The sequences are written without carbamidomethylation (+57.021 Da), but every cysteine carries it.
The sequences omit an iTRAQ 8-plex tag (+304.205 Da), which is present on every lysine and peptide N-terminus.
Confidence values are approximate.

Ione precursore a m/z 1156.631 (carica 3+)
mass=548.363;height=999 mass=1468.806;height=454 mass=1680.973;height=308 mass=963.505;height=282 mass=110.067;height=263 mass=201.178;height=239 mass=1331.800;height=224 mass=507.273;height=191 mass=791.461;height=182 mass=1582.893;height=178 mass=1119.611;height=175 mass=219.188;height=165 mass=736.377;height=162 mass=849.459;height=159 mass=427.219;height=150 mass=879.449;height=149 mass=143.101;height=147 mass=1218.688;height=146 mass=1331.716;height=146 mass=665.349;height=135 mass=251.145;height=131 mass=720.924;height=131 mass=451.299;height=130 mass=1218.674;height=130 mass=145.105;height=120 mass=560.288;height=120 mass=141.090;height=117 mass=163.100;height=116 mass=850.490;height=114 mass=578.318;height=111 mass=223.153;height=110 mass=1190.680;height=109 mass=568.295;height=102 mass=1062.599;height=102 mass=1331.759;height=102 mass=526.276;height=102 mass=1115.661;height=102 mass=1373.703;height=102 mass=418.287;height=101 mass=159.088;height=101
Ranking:
1. SDASALNVGVLHLVPTLDVFPLLEDPK (confidence 99%)
PTMs: only the fixed ones | Chemical formula: C145[13C]14H259N37[15N]2O46 | Intensity explained: 56% | Bond coverage: 15 of 26 | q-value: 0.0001 | Measured neutral mass: 3466.871 Da
Ions assigned: {"548.363": "y2", "1468.806": "b12", "1680.973": "b14", "963.505": "b7", "507.273": "b2", "791.461": "b13^2", "1119.611": "b9", "736.377": "b5", "849.459": "b6", "427.219": "int. PTLD", "665.349": "b4", "1218.674": "b10", "560.288": "b3-18", "578.318": "b3", "1190.680": "a10", "1062.599": "b8", "1331.759": "b11", "1115.661": "y7"}

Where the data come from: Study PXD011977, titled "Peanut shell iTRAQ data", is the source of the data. Sample: Arachis hypogaea. Experimental condition: run type: fraction series; material: shell; extract: high-pH reversed-phase peptide fraction; itraq channels: mixed treatment conditions. The peptides come from proteins digested with trypsin. Instrument of acquisition: TripleTOF 5600.